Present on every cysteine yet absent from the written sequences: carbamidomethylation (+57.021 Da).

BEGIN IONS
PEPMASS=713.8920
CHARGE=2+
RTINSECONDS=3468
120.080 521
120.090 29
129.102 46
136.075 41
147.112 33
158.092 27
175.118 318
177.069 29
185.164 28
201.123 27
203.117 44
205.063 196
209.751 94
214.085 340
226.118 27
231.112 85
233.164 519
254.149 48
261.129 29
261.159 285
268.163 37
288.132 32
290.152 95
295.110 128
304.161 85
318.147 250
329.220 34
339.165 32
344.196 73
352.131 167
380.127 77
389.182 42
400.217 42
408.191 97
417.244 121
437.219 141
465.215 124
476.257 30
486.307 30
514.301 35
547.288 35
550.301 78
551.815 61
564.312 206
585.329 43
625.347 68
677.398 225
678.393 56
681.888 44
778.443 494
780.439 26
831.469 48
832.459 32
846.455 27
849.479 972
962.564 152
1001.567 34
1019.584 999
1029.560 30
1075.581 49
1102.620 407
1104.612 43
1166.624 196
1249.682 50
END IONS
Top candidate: IFM[Oxidation]GLATLFLER
Certainty: almost certain
Elemental formula: C67H107N15O17S; Calculated mass: 1425.7690 Da; Precursor error: +0.3 ppm; Share of listed intensity explained: 80%; Cleavages seen: 10 of 11
Identified fragments: 120.080 [immonium F], 158.092 [y1-NH3], 175.118 [y1], 177.069 [internal M[Oxidation]G-CO], 205.063 [internal M[Oxidation]G], 233.164 [a2], 261.159 [b2], 295.110 [internal FM[Oxidation]], 304.161 [y2], 318.147 [internal M[Oxidation]GL], 344.196 [b3-CH4SO], 352.131 [internal FM[Oxidation]G], 389.182 [internal M[Oxidation]GLA], 400.217 [y3-NH3], 408.191 [b3], 417.244 [y3], 437.219 [a4], 465.215 [b4], 514.301 [b5-CH4SO], 547.288 [y4-NH3], 564.312 [y4], 677.398 [y5], 681.888 [precursor-CH4SO²⁺], 778.443 [y6], 831.469 [y7-H2O], 832.459 [y7-NH3], 849.479 [y7], 962.564 [y8], 1001.567 [y9-H2O], 1019.584 [y9], 1102.620 [y10-CH4SO], 1166.624 [y10], 1249.682 [y11-CH4SO]

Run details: Digestion enzyme: trypsin. Instrument used: Q Exactive HF-X.